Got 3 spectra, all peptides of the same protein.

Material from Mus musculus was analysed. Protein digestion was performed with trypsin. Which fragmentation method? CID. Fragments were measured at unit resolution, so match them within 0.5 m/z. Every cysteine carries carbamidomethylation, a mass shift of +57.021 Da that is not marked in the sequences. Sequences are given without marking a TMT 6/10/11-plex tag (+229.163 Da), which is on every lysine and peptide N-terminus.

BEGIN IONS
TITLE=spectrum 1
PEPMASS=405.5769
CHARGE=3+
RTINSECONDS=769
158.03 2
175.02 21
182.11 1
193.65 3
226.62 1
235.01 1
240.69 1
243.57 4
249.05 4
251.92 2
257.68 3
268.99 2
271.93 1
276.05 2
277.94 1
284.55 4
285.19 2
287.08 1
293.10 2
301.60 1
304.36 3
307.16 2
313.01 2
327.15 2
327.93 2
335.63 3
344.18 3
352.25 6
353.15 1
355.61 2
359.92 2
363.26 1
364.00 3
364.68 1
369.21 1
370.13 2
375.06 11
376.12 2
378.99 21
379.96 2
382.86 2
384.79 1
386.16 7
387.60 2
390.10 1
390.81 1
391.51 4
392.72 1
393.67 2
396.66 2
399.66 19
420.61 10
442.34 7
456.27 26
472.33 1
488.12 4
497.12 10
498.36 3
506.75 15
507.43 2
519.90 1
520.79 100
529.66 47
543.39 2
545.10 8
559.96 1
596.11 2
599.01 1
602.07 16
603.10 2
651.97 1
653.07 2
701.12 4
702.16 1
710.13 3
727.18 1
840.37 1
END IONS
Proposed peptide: RQVGGLAER, 0.99
Assignments: 158.03 is y1-NH3; 175.02 is y1; 193.65 is b1++; 257.68 is b2++; 307.16 is b3++; 335.63 is b4++; 364.00 is b5++; 375.06 is y3; 376.12 is y3 iso1; 386.16 is b1; 399.66 is parent-H2O+++; 420.61 is b6++; 456.27 is b7++; 488.12 is y4; 497.12 is b2-NH3; 520.79 is b8++; 545.10 is y5; 602.07 is y6; 603.10 is y6 iso1; 701.12 is y7; 702.16 is y7 iso1

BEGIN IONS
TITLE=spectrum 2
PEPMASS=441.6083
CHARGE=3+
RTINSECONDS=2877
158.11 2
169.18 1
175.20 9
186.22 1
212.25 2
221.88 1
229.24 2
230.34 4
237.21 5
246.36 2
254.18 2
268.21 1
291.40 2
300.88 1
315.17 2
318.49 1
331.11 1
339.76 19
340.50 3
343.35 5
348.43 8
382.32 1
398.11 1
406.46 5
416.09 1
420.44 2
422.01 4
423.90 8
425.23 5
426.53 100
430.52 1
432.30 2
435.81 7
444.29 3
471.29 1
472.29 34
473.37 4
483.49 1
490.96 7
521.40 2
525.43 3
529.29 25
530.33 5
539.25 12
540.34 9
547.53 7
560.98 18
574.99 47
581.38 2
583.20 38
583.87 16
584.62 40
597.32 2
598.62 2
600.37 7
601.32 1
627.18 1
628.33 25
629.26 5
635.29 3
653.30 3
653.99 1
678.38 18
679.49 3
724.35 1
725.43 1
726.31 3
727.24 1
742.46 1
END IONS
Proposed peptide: LEGVPRPVAR, 0.99
Assignments: 158.11 is y1-NH3; 175.20 is y1; 343.35 is b1; 348.43 is y6++; 425.23 is y4-NH3; 426.53 is y8++; 444.29 is a2; 472.29 is b2; 473.37 is b2 iso1; 490.96 is y9++; 529.29 is b3; 530.33 is b3 iso1; 539.25 is b8++; 574.99 is b9++; 628.33 is b4; 629.26 is b4 iso1; 678.38 is y6-NH3; 679.49 is y6-NH3 iso1

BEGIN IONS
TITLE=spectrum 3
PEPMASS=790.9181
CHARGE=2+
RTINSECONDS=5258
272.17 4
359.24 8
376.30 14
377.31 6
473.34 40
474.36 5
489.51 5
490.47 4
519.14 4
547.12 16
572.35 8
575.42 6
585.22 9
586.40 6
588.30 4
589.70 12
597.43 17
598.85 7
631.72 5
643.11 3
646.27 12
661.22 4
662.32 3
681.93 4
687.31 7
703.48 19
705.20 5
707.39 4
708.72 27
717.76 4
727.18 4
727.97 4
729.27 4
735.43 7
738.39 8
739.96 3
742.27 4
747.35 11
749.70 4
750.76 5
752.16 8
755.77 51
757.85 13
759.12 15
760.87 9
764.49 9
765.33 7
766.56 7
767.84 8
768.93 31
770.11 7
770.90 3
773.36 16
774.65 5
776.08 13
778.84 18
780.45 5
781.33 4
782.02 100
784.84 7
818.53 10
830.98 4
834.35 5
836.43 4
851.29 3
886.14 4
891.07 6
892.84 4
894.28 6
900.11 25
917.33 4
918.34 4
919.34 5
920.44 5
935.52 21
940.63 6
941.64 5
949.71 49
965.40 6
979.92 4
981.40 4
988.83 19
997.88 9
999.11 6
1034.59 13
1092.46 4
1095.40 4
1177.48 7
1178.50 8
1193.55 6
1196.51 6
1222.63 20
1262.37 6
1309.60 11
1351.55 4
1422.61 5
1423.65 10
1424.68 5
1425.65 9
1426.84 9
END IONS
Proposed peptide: EGMVTFSNTLPR, 0.99
Assignments: 272.17 is y2; 359.24 is b1; 547.12 is b3; 646.27 is b4; 687.31 is y6; 729.27 is b5-H2O; 747.35 is b5; 782.02 is parent-H2O++; 834.35 is y7; 935.52 is y8; 981.40 is b7; 1034.59 is y9; 1095.40 is b8; 1178.50 is b9-H2O; 1196.51 is b9; 1222.63 is y11; 1309.60 is b10

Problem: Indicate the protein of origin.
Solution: Phospholipid phosphatase-related protein type 3 (Plppr3, Q7TPB0).

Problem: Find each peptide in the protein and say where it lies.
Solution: LEGVPRPVAR (330-339), EGMVTFSNTLPR (366-377), RQVGGLAER (688-696).

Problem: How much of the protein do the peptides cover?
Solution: 4% of the protein: 31 of 716 residues.